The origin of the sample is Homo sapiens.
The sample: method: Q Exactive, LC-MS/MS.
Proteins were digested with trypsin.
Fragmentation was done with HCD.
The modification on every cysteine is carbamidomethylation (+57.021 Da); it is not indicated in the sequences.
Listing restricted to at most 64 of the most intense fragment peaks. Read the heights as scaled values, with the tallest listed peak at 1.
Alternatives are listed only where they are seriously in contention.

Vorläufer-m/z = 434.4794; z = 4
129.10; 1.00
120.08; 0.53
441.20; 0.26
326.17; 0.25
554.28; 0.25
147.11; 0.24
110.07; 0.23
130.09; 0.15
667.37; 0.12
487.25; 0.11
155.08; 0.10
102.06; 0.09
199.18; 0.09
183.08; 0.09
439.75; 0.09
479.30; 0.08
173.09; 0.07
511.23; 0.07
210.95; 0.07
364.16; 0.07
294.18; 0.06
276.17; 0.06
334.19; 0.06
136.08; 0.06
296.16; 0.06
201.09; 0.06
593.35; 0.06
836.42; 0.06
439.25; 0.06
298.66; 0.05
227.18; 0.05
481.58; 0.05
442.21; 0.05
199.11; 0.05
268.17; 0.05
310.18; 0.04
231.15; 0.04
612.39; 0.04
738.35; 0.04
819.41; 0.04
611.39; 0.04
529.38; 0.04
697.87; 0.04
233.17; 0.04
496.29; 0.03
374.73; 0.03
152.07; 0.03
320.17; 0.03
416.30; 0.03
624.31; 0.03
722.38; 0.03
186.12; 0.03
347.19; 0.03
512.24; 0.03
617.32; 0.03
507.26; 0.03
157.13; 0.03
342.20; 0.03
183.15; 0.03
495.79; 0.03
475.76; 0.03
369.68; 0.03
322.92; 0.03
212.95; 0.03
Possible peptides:
  FKPEHFLNENGKFK (99%)
Mods: none
Monoisotopic mass: 1733.8889 Da
Protein match: Cytochrome P450 2E1 (CYP2E1, P05181)
Measured neutral mass: 1733.888 Da
Residues the ladder does not order: F1-K2, P3-E4, F6-L7, G11-K12
Ions assigned: [(129.10, "y(1)-H2O+"), (120.08, "imm(F)"), (147.11, "y(1)+"), (110.07, "imm(H)"), (130.09, "y(1)-NH3+"), (487.25, "y(12)+++"), (102.06, "imm(E)"), (479.30, "y(4)+"), (511.23, "internal PEHF"), (364.16, "internal PEH"), (294.18, "y(2)+"), (276.17, "b(2)+"), (593.35, "y(5)+"), (836.42, "y(7)+"), (738.35, "internal PEHFLN"), (819.41, "y(7)-NH3+"), (320.17, "b(5)++"), (624.31, "internal PEHFL"), (722.38, "y(6)+"), (617.32, "y(10)++"), (507.26, "b(8)++")]